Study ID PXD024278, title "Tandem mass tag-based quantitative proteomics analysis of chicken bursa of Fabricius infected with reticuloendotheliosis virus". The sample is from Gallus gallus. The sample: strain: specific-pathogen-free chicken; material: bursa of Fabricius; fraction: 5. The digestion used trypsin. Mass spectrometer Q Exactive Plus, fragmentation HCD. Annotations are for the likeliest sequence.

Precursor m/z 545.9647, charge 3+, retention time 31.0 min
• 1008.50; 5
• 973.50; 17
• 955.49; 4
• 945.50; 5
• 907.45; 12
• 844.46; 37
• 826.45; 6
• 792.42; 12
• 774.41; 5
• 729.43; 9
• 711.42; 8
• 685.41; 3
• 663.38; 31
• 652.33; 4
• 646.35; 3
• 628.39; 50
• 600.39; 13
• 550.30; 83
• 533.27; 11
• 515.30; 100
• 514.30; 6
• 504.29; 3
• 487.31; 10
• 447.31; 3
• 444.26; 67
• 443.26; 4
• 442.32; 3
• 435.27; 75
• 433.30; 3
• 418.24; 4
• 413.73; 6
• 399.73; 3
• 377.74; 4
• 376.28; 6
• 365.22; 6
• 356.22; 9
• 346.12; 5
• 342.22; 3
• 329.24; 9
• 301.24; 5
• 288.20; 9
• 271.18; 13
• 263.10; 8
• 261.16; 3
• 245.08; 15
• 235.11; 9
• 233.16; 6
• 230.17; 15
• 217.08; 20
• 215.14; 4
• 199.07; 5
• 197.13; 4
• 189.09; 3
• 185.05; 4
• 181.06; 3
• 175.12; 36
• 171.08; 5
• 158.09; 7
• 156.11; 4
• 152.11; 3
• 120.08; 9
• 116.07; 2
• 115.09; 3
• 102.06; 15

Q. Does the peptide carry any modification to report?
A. Yes, namely a TMT 6/10/11-plex tag on the N-terminus and deamidation on N9.

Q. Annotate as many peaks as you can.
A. 102.06 [imm. E], 120.08 [imm. F], 158.09 [y1-NH3], 175.12 [y1], 189.09 [int(TD-CO)], 197.13 [int(LT-H2O)], 199.07 [int(TD-H2O)], 215.14 [int(LT)], 217.08 [int(TD)], 230.17 [intact tag], 233.16 [int(FL-CO)], 235.11 [int(N[+0.9840]F-CO)], 245.08 [int(DE)], 261.16 [int(FL)], 263.10 [int(N[+0.9840]F)], 271.18 [y2-NH3], 288.20 [y2], 301.24 [a1], 329.24 [b1], 346.12 [int(TDE)], 418.24 [y3-NH3], 435.27 [y3], 444.26 [b2], 487.31 [a3], 515.30 [b3], 533.27 [y4-NH3], 550.30 [y4], 600.39 [a4], 628.39 [b4], 646.35 [y5-NH3], 663.38 [y5], 711.42 [b5-H2O], 729.43 [b5], 774.41 [y6-H2O], 792.42 [y6], 826.45 [b6-H2O], 844.46 [b6], 907.45 [y7], 945.50 [a7], 955.49 [b7-H2O], 973.50 [b7], 1008.50 [y8]

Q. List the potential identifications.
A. [+229.1629]-VDALTDEIN[+0.9840]FLR
Match confidence: 0.85
Other possibilities: [+229.1629]-VDALTDELN[+0.9840]FLR (confidence 0.10)
These differ only by I and L, which have the same mass.

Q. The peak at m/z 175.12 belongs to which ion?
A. m/z 175.12 is identified as y1, representing the last residue (R), charge 1+.

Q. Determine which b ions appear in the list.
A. b1, b2, b3, b4, b5, b6 and b7.